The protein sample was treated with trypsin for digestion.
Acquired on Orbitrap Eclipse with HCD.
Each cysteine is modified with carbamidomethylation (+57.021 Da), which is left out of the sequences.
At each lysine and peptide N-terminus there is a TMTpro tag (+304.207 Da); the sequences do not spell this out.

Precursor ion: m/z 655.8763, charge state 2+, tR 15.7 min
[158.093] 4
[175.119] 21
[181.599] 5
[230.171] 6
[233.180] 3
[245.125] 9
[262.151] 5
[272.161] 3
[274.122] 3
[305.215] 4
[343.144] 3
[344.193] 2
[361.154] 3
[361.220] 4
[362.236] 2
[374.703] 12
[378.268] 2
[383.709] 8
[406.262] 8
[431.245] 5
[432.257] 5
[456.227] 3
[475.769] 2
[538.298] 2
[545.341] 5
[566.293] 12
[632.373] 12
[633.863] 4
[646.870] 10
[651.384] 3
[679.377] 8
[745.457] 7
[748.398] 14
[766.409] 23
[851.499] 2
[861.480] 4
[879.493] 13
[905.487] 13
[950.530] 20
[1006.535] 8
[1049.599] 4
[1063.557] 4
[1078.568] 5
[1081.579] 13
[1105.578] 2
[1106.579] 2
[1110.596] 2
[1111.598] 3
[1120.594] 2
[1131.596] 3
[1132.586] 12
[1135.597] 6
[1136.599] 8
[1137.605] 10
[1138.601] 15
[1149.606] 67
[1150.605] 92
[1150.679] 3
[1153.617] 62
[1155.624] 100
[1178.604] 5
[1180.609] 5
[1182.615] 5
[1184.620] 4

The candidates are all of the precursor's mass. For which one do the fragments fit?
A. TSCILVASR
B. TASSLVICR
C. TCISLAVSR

Chosen: C (TCISLAVSR).

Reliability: near certain, 99%
Peak annotations:
- 766.409: b4
- 175.119: y1
- 950.530: b6
- 748.398: b4-H2O
- 905.487: y8
- 879.493: b5
- 566.293: b2
- 632.373: y6
- 646.870: parent-H2O(2+)
- 245.125: y2-NH3
- 679.377: b3
- 406.262: b1
- 745.457: y7
- 432.257: y4
- 545.341: y5
- 262.151: y2
- 1049.599: b7
- 158.093: y1-NH3
- 861.480: b5-H2O
- 361.220: y3
- 305.215: cleaved tag
- 343.144: int CIS-H2O
- 361.154: int CIS
- 272.161: int SLA
- 651.384: a3
- 851.499: a5
- 538.298: a2
- 344.193: y3-NH3
- 378.268: a1